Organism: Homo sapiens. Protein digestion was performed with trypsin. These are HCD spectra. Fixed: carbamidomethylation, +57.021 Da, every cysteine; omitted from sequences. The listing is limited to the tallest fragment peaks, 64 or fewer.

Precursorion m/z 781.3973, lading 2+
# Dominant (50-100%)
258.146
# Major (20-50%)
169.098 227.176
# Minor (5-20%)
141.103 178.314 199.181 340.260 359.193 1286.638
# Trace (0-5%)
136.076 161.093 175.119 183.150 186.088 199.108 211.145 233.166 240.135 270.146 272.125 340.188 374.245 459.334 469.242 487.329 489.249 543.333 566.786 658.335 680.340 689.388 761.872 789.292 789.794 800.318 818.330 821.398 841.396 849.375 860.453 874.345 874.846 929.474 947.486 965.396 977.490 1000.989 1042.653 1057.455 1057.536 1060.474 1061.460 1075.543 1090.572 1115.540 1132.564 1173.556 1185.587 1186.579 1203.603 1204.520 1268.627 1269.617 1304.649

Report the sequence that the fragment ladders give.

The precursor ion (m/z 781.3973, charge 2+) has a neutral mass of 1560.780 Da.

y-ion ladder, read starting at the C-terminus, from H2O plus a proton (19.018):
y2 161.093: +142.075 = tentatively A + A
y3 258.146: +97.053 = P
y4 359.193: +101.047 = T
MH+ minus the last y ion: 1202.59 = a gap, left open

Beginning at a proton (1.007), read the b ions from the N-terminus:
b2 227.176: +226.169 = tentatively L/I + L/I
b3 340.260: +113.084 = L/I
b4 487.329: +147.069 = F
b6 689.388: +202.059 = a mass that would fit A + M, or D + S
b8 860.453: +171.065 = a mass that would fit G + N
b9 947.486: +87.033 = S
b10 1075.543: +128.057 = Q
b11 1132.564: +57.021 = G
b12 1203.603: +71.039 = A
b13 1304.649: +101.046 = T
Subtract the last b ion from the whole peptide (MH+, less water): 239.13 = a gap, left open

Sequence with mass gaps: <226.169>LF<202.059><171.065>SQGATP<142.075>. Read L as L or I.

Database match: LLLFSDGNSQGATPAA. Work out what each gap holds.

LL weighs 226.168, for the gap of 226.169.
SD weighs 202.059, for the gap of 202.059.
GN weighs 171.064, for the gap of 171.065.
AA weighs 142.074, for the gap of 142.075.
Calculated mass 1560.778 Da; observed 1560.780 Da.

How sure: 99%
Marked peaks: 258.15 -> y3, 169.10 -> internal PA, 227.18 -> b2, 359.19 -> y4, 141.10 -> internal PA-CO, 340.26 -> b3, 199.18 -> a2, 1286.64 -> b13-H2O, 1304.65 -> b13, 161.09 -> y2, 947.49 -> b9, 1132.56 -> b11, 1203.60 -> b12, 270.15 -> internal ATP, 1075.54 -> b10, 199.11 -> internal TP, 860.45 -> b8, 487.33 -> b4, 1057.46 -> y12-H2O, 1186.58 -> b12-NH3, 469.24 -> y6-H2O, 1185.59 -> b12-H2O, 240.14 -> y3-H2O, 459.33 -> a4, 929.47 -> b9-H2O, 689.39 -> b6, 1057.54 -> b10-H2O, 186.09 -> internal QG, 374.25 -> internal LLF, 1115.54 -> b11-NH3, 1204.52 -> y13-H2O